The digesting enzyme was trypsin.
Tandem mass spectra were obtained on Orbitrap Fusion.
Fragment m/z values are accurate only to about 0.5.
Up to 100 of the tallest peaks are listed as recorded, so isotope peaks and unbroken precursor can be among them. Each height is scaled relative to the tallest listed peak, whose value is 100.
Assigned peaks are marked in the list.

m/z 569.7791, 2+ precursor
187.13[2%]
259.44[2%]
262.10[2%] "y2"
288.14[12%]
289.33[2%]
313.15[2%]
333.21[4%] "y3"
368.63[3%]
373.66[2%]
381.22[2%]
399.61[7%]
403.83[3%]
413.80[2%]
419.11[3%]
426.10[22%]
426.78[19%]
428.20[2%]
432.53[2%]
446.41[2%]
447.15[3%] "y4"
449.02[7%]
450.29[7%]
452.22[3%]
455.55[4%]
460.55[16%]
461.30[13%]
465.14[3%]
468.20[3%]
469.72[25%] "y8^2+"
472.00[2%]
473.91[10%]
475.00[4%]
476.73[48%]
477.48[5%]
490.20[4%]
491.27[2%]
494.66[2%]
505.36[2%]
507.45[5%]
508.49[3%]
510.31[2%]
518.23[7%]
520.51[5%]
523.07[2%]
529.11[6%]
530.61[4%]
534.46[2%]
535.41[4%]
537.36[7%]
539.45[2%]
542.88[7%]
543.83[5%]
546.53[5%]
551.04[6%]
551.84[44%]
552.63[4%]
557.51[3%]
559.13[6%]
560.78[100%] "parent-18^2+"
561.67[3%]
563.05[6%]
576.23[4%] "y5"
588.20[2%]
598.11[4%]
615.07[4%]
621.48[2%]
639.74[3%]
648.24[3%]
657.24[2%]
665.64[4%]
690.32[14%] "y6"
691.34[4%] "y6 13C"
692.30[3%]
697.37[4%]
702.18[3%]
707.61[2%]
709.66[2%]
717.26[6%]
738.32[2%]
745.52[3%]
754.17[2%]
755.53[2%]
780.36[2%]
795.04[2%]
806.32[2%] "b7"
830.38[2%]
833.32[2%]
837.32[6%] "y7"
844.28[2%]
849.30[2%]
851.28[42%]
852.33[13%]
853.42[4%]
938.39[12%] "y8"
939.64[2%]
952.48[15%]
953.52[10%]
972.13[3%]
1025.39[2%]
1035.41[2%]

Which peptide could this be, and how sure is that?
LSTFNENASR (confidence 99%)